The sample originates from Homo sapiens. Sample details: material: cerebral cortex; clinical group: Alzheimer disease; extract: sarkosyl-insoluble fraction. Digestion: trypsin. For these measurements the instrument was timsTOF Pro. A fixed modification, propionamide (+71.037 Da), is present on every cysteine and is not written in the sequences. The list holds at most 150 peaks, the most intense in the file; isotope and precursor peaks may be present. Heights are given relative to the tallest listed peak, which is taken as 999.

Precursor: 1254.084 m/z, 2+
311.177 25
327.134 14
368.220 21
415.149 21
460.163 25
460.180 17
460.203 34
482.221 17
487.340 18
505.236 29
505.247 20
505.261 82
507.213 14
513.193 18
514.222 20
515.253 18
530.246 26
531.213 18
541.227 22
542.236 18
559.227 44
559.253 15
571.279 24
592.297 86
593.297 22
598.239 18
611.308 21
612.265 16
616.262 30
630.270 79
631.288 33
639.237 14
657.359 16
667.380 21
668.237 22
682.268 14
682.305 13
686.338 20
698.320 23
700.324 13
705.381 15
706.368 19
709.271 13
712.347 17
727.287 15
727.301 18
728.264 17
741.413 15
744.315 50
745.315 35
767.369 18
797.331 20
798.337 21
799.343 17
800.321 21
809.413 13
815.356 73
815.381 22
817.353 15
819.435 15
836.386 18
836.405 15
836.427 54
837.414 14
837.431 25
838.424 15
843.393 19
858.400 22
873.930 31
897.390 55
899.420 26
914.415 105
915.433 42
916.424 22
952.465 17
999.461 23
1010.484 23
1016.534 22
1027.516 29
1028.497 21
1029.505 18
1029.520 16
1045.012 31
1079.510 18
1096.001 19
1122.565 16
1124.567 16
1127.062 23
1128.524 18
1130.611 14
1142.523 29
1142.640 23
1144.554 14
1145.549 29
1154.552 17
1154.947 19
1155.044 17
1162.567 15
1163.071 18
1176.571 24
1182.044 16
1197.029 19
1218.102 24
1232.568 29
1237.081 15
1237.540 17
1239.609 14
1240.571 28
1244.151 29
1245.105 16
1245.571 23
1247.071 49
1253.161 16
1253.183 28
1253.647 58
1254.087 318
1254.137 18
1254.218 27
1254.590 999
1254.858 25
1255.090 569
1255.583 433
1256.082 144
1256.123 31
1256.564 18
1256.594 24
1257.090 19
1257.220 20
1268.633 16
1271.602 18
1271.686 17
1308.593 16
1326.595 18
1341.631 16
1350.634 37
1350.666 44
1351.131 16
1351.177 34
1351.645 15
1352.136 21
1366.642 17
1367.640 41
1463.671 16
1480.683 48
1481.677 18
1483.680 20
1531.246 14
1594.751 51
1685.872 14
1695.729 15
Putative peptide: not identified
Neutral mass: 2506.153 Da